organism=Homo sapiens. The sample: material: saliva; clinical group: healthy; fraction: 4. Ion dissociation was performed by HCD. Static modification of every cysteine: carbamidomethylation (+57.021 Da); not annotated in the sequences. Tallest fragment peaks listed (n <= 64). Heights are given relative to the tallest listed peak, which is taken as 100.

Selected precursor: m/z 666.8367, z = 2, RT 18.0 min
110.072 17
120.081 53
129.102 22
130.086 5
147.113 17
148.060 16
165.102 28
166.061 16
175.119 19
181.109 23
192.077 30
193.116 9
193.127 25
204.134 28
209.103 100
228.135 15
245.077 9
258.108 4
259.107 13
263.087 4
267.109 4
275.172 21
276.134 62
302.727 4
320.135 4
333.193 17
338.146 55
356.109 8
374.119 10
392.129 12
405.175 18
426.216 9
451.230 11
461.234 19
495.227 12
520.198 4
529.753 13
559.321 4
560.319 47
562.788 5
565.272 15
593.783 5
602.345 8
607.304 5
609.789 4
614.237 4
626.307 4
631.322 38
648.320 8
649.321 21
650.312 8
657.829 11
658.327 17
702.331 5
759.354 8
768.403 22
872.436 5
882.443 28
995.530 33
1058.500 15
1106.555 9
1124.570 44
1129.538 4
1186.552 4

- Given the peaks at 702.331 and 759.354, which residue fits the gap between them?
  A gap of 57.023 fits glycine (G), residue mass 57.021.

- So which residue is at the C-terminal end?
  Lysine, i.e. K.

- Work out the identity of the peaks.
  147.113 is y1 +K, 204.134 is y2 +G, 275.172 is y3 +A, 461.234 is y5 +GQ(deam), 768.403 is y8 +HGI, 882.443 is y9 +N, 995.530 is y10 +I, 1124.570 is y11 +E, 562.788 is y11++, 631.322 is y12++ +H, 209.103 is b2 +AH, 338.146 is b3 +E, 451.230 is b4 +I, 565.272 is b5 +N, 702.331 is b6 +H, 759.354 is b7 +G, 872.436 is b8 +I, 1058.500 is b10 +GQ(deam), 529.753 is b10++, 1129.538 is b11 +A, 1186.552 is b12 +G, 593.783 is b12++, 129.102 is y1-H2O, 130.086 is y1-NH3, 1106.555 is y11-H2O, 320.135 is b3-H2O, 181.109 is a2, 657.829 is precursor-H2O++, 658.327 is precursor-NH3++, 228.135 is int(IN), 258.108 is int(GQ(deam)A), 267.109 is int(HE), 110.072 is Imm-H

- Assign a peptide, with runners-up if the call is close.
  AHEINHGIGQ(deam)AGK [confident]

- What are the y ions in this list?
  y1, y2, y3, y5, y8, y9, y10, y11 and y12.

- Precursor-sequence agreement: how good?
  Error in ppm: +0.5 (calculated m/z 666.8364).

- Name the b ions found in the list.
  b2, b3, b4, b5, b6, b7, b8, b10, b11 and b12.

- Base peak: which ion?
  m/z: 209.103 | Ion: b2 | Description: the first 2 residues (AH), charge 1+